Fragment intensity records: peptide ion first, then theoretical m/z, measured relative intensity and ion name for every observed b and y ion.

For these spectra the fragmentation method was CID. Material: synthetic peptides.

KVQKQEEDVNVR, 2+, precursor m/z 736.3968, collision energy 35
228.1707 50 b2
274.1874 31 y2
356.2292 104 b3
366.1878 12 y6++
371.2163 31 b6++
388.2303 96 y3
484.3242 222 b4
487.2987 999 y4
494.7383 5 y8++
558.7858 72 y9++
599.8068 29 b10++
602.3256 280 y5
622.8151 133 y10++
649.3409 15 b11++
672.3493 359 y11++
731.3682 29 y6
741.4254 13 b6
860.4108 402 y7
870.4680 103 b7
985.4949 401 b8
988.4694 578 y8
1084.5634 28 b9
1116.5643 429 y9
1198.6062 43 b10
1244.6229 117 y10
1297.6747 70 b11
1343.6914 30 y11

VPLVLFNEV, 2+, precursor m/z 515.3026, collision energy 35
197.1284 6 b2
247.1288 58 y2
310.2125 60 b3
361.1718 167 y3
409.2809 191 b4
508.2402 262 y4
522.3650 418 b5
621.3243 137 y5
669.4334 255 b6
720.3926 54 y6
783.4763 198 b7
912.5189 999 b8
930.5295 7 y8

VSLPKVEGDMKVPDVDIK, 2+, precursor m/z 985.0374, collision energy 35
300.1918 2 b3
375.2238 66 y3
397.2445 3 b4
474.2922 177 y4
525.3395 25 b5
589.3192 37 y5
592.8208 9 b11++
608.8157 5 y11++
624.4079 119 b6
642.3550 15 b12++
673.3370 12 y12++
686.3719 880 y6
722.8712 39 y13++
748.3949 40 b14++
753.4505 153 b7
785.4404 372 y7
810.4720 41 b8
835.4451 999 y15++
855.4426 741 b16++
891.9871 229 y16++
911.9846 435 b17++
913.5353 133 y8
925.4989 380 b9
935.5032 97 y17++

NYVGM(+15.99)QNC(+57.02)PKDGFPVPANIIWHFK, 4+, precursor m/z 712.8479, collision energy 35
216.1237 1 y3++
244.1394 1 y5+++
278.1135 39 b2
281.8340 2 y6+++
294.1812 4 y2
309.1634 1 y4++
319.8484 1 y7+++
343.5274 1 y8+++
377.1819 68 b3
422.2474 2 y6++
431.2401 4 y3
434.2034 5 b4
441.2520 1 y11+++
479.2689 4 y7++
490.2748 3 y12+++
509.2820 4 y13+++
514.7874 1 y8++
563.3138 84 y9++
581.2388 9 b5
590.3226 6 y15+++
612.8480 5 y10++
617.3195 20 y4
622.6735 19 y16+++
661.3744 36 y11++
662.2764 12 b11++
690.7872 51 b12++
714.0314 1 y18+++
730.4035 24 y5
734.9086 2 y12++
763.4194 5 y13++
764.3214 32 b13++
805.7294 54 y20+++
812.8478 1 b14++
820.9328 7 y14++
823.3403 6 b7
843.4875 11 y6
852.4034 15 b22+++
857.7593 999 y22+++
862.3820 43 b15++
884.9803 1 y15++
901.4263 10 b23+++
910.9084 2 b16++
933.5067 7 y16++
946.4269 8 b17++
957.5305 11 y7
983.3710 12 b8
1003.4484 15 b18++
1013.5220 5 y17++
1028.5676 6 y8
1070.5435 2 y18++
1080.4237 1 b9
1116.5325 3 b20++
1125.6204 59 y9
1134.5728 2 y19++
1208.5187 1 b10
1209.5721 1 b21++
1224.6888 3 y10
1236.6012 1 y21++
1321.7416 8 y11
1323.5457 1 b11
1380.5671 1 b12
1527.6355 1 b13

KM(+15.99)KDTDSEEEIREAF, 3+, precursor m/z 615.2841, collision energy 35
237.1234 22 y2
260.1334 8 b4++
276.1376 19 b2
310.6573 11 b5++
318.1792 11 y5++
366.1660 13 y3
368.1707 118 b6++
382.7005 4 y6++
404.2326 12 b3
411.6867 21 b7++
447.2218 8 y7++
476.2080 120 b8++
511.7431 7 y8++
519.2595 35 b4
522.2671 271 y4
540.7293 104 b9++
605.2506 66 b10++
620.3073 17 b5
635.3511 339 y5
661.7927 61 b11++
663.2964 13 y11++
720.8099 1 y12++
735.3342 79 b6
739.8432 155 b12++
764.3937 346 y6
784.8574 16 y13++
804.3645 274 b13++
822.3662 45 b7
839.8831 999 b14++
858.3751 191 y14++
893.4363 279 y7
951.4088 31 b8
1022.4789 33 y8
1080.4514 10 b9
1109.5110 62 y9
1209.4940 7 b10
1224.5378 3 y10
1322.5780 1 b11
1325.5856 2 y11
1440.6125 3 y12

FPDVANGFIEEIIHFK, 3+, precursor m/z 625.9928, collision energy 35
216.1237 4 y3++
245.1284 100 b2
294.1812 201 y2
329.2078 34 y5++
360.1554 93 b3
393.7291 39 y6++
431.2401 348 y3
458.2504 70 y7++
459.2238 138 b4
514.7924 97 y8++
530.2609 50 b5
544.3242 391 y4
588.3266 57 y9++
616.8373 33 y10++
644.3038 31 b6
657.4083 286 y5
673.8588 93 y11++
701.3253 260 b7
709.3774 306 y12++
786.4509 400 y6
848.3937 331 b8
865.4329 999 b15++
915.4935 593 y7
961.4778 162 b9
1028.5775 170 y8
1090.5204 73 b10
1175.6459 17 y9
1219.5630 118 b11
1232.6674 24 y10
1332.6471 29 b12
1346.7103 11 y11
1417.7474 5 y12
1445.7311 27 b13
1516.8158 1 y13
1582.7900 1 b14

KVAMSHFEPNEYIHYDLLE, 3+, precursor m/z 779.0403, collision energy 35
228.1707 6 b2
259.1438 41 b5++
261.1445 163 y2
299.2078 16 b3
327.6732 19 b6++
374.2286 35 y3
395.1925 6 y6++
401.2074 40 b7++
430.2483 22 b4
451.7346 80 y7++
465.7287 393 b8++
489.2555 44 y4
514.2551 43 b9++
517.2803 61 b5
533.2662 17 y8++
571.2766 132 b10++
635.7979 148 b11++
652.3188 85 y5
654.8090 999 y10++
703.3353 720 y11++
717.3295 259 b12++
789.3777 134 y6
801.4076 81 b7
841.3909 79 y13++
842.4011 339 b14++
902.4618 112 y7
923.9327 265 b15++
930.4502 612 b8
953.4363 72 y15++
981.4462 767 b16++
1027.5029 16 b9
1065.5251 104 y8
1104.0093 734 y18++
1141.5459 52 b10
1194.5677 31 y9
1270.5885 14 b11
1308.6107 15 y10
1405.6635 136 y11
1433.6519 5 b12
1534.7061 12 y12
1546.7358 12 b13
1681.7744 4 y13
1683.7948 5 b14
1961.8850 1 b16

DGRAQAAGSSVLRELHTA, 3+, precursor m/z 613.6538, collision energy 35
173.0557 1 b2
191.1026 22 y2
221.1264 4 y4++
300.1484 38 b6++
328.1616 39 y3
329.1568 23 b3
335.6670 9 b7++
364.1777 8 b8++
400.1939 8 b4
407.6937 8 b9++
420.2403 10 y7++
441.2456 35 y4
451.2097 13 b10++
500.7440 65 b11++
513.2905 38 y9++
528.2525 23 b5
556.8066 56 y10++
557.2860 56 b12++
585.3173 84 y11++
599.2896 100 b6
635.3365 64 b13++
656.3544 14 y13++
670.3267 30 b7
699.8578 348 b14++
726.3893 41 y6
727.3482 46 b8
756.3999 999 b15++
814.3802 35 b9
824.9293 527 b16++
833.9528 17 y16++
839.4734 48 y7
862.4636 8 y17++
875.4532 28 b17++
901.4122 20 b10
938.5418 13 y8
1000.4807 18 b11
1025.5739 11 y9
1112.6058 3 y10
1113.5647 6 b12
1169.6273 3 y11
1240.6644 1 y12
1269.6658 1 b13
1398.7084 1 b14